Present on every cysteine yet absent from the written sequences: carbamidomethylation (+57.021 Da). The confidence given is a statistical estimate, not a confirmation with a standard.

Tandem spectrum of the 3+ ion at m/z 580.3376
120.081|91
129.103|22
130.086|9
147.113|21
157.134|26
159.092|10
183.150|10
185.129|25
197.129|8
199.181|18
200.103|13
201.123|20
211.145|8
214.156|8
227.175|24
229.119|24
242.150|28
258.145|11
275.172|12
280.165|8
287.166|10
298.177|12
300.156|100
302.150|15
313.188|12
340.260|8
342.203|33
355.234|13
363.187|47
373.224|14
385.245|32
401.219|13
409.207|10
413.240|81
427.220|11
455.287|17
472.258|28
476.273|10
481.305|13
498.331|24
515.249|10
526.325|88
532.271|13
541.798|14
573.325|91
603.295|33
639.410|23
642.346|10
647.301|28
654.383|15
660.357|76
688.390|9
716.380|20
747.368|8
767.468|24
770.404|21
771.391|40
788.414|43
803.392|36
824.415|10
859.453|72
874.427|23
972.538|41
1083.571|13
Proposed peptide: IADLLIQLAQSPLSEK 99%
Monoisotopic mass: 1737.9877 Da
Explained intensity: 75%
Bond coverage: 13 of 15
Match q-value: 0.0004
Precursor neutral mass: 1737.991 Da
Peptide ends: one end was not made by the enzyme
Stretches of unproven order: I1-A2, S14-E15
Fragment matches:
120.081|91 [unassigned]
129.103|22 [y1-H2O]
130.086|9 [y1-NH3]
147.113|21 [y1]
157.134|26 [a2]
159.092|10 [unassigned]
183.150|10 [PL-CO internal]
185.129|25 [b2]
197.129|8 [unassigned]
199.181|18 [LL-CO internal]
200.103|13 [AQ internal]
201.123|20 [LS internal]
211.145|8 [PL internal]
214.156|8 [IQ-CO internal]
227.175|24 [LL internal]
229.119|24 [DL internal]
242.150|28 [IQ internal]
258.145|11 [y2-H2O]
275.172|12 [unassigned]
280.165|8 [SPL-H2O internal]
287.166|10 [y5 2+]
298.177|12 [SPL internal]
300.156|100 [b3]
302.150|15 [unassigned]
313.188|12 [QLA internal]
340.260|8 [LLI internal]
342.203|33 [DLL internal]
355.234|13 [LIQ internal]
363.187|47 [y3]
373.224|14 [unassigned]
385.245|32 [a4]
401.219|13 [unassigned]
409.207|10 [unassigned]
413.240|81 [b4]
427.220|11 [PLSE internal]
455.287|17 [DLLI internal]
472.258|28 [unassigned]
476.273|10 [y4]
481.305|13 [unassigned]
498.331|24 [a5]
515.249|10 [unassigned]
526.325|88 [b5]
532.271|13 [unassigned]
541.798|14 [y10-H2O 2+]
573.325|91 [y5]
603.295|33 [unassigned]
639.410|23 [b6]
642.346|10 [y6-H2O]
647.301|28 [unassigned]
654.383|15 [unassigned]
660.357|76 [y6]
688.390|9 [unassigned]
716.380|20 [unassigned]
747.368|8 [unassigned]
767.468|24 [b7]
770.404|21 [y7-H2O]
771.391|40 [y7-NH3]
788.414|43 [y7]
803.392|36 [unassigned]
824.415|10 [unassigned]
859.453|72 [y8]
874.427|23 [unassigned]
972.538|41 [y9]
1083.571|13 [y10-NH3]

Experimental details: Digestion enzyme: trypsin. Precursors were fragmented using HCD.